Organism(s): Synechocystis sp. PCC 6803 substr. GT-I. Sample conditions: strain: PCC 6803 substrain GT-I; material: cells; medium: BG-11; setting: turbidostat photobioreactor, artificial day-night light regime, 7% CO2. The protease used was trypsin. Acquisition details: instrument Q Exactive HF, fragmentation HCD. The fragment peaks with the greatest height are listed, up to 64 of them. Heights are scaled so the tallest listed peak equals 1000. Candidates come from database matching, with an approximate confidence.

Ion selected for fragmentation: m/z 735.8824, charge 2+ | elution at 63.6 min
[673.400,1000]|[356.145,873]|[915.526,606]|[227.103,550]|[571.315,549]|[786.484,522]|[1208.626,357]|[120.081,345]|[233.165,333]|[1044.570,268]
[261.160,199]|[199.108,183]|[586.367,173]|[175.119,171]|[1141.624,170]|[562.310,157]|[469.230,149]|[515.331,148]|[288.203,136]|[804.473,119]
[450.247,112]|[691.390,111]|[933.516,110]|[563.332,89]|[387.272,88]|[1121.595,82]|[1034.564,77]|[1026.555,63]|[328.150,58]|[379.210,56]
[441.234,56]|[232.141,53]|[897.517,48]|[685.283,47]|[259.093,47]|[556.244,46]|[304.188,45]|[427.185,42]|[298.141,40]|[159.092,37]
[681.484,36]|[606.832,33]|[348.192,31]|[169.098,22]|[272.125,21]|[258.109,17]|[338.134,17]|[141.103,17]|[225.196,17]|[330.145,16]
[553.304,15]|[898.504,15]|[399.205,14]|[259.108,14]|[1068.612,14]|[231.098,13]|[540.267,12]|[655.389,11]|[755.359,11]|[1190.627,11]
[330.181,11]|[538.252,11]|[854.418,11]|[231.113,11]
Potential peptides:
- [Gln->pyro-Glu]-QFAPEEISAQVLR (99%)
Elemental formula: C66H103N17O21; Matched intensity: 76%; Bond coverage: 11 of 12; Residues the ladder does not order: Q1-F2
Ion assignments: [(120.081, "immonium F"), (141.103, "internal AP-CO"), (169.098, "internal AP"), (175.119, "y1"), (199.108, "internal PE-CO"), (227.103, "internal PE"), (231.098, "internal EE-CO"), (231.113, "a2"), (259.093, "internal EE"), (259.108, "b2"), (288.203, "y2"), (298.141, "internal APE"), (330.145, "b3"), (338.134, "internal PEE-H2O"), (356.145, "internal PEE"), (387.272, "y3"), (427.185, "internal APEE"), (469.230, "internal PEEI"), (515.331, "y4"), (556.244, "b5"), (562.310, "y10-H2O²⁺"), (571.315, "y10²⁺"), (586.367, "y5"), (606.832, "y11²⁺"), (655.389, "y6-H2O"), (673.400, "y6"), (685.283, "b6"), (786.484, "y7"), (897.517, "y8-H2O"), (898.504, "y8-NH3"), (915.526, "y8"), (1026.555, "y9-H2O"), (1044.570, "y9"), (1141.624, "y10")]
Probably mixed in: FLSSTELQIAFGR, 2+, precursor 734.89. Ions: y2 232.141, b2 261.160, b3 348.192, y3 379.210, y4 450.247, y5 563.332, y6 691.390, y7 804.473, y8 933.516, y9 1034.564, y10 1121.595, y11 1208.626